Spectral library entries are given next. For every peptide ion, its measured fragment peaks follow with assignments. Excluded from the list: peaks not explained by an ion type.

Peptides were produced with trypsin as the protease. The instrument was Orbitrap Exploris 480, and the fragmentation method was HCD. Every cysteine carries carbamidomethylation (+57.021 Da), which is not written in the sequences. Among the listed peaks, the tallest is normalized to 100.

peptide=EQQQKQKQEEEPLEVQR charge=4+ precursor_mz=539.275
101.071 14 Imm-Q
102.055 48 a1
175.119 20 y1
183.149 10 internal-PL-CO
201.627 4 y3++
211.145 5 internal-PL
227.104 5 internal-EP
240.098 15 b2-H2O
241.080 7 b2-NH3
257.125 4 internal-QQ
258.108 9 b2
259.093 5 internal-EE
286.152 8 y2-NH3
303.178 16 y2
340.187 4 internal-EPL
368.155 11 b3-H2O
371.217 30 y6++
385.185 4 internal-QQQ
402.247 41 y3
504.242 5 b12+++
513.281 13 y4-H2O
531.290 100 y4
569.287 9 b9-H2O++
569.785 9 b9-NH3++
578.289 4 b9++
578.788 6 b9++ isotope
625.301 6 b5-NH3
633.806 15 b10-H2O++
642.814 10 b10++
698.330 27 b11-H2O++
707.336 41 b11++
741.430 23 y6
746.853 5 b12-H2O++
755.863 9 b12++
803.397 5 b13-H2O++
812.399 4 b13++
812.908 6 b13++ isotope
Confidence: 99%

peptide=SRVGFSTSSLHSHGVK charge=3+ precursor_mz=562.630
110.071 41 Imm-H
120.081 11 Imm-F
129.102 100 y1-H2O
130.087 24 y1-NH3
147.113 36 y1
171.077 8 internal-ST-H2O
189.087 7 internal-ST
201.124 7 internal-SL
303.206 7 y3
332.680 16 y6++
476.255 8 y9++
527.294 22 y5
547.296 8 b5
556.627 20 p-H2O+++
556.953 28 p-NH3+++
580.294 7 b11++
616.321 7 b6-H2O
634.329 10 b6
664.353 30 y6
692.341 9 b13++
720.854 33 b14++
735.381 9 b7
770.392 19 b15++
777.435 9 y7
864.469 12 y8
891.432 8 b9-H2O
909.443 18 b9
951.496 13 y9
994.536 8 a10
1022.522 13 b10
Confidence: 99%